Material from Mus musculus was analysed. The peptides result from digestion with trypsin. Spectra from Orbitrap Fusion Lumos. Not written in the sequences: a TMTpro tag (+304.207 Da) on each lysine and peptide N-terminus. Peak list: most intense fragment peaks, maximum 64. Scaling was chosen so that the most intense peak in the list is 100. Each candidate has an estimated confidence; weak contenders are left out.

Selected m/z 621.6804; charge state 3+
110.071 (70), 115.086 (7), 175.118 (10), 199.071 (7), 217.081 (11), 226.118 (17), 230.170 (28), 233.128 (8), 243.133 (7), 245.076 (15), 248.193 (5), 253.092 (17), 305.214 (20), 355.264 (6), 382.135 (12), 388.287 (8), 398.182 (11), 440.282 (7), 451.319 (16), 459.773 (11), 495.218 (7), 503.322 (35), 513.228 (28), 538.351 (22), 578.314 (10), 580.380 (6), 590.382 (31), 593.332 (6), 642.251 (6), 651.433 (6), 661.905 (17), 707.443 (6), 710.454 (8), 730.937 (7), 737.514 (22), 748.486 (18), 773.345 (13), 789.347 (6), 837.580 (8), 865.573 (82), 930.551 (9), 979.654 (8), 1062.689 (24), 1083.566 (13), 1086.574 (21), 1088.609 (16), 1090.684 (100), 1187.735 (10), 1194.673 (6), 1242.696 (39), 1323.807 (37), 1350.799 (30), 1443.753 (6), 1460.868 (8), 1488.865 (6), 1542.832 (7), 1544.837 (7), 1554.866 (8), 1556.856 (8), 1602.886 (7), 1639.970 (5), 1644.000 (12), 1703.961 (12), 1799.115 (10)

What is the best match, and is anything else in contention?
KQPQPYHN[Deamidated]EL
Estimated probability: 0.95

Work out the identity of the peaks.
b4	1090.684
b2	865.573
imm H	110.071
b6	1350.799
y4	513.228
a4	1062.689
b1	737.514
intact tag	305.214
y6	773.345
int. HN[Deamidated]E	382.135
int. PYH	398.182
b5	1187.735
a2	837.580
y4-H2O	495.218
y2-H2O	243.133
b8	1602.886
int. PYHN[Deamidated]E	642.251

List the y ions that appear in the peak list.
y4 and y6.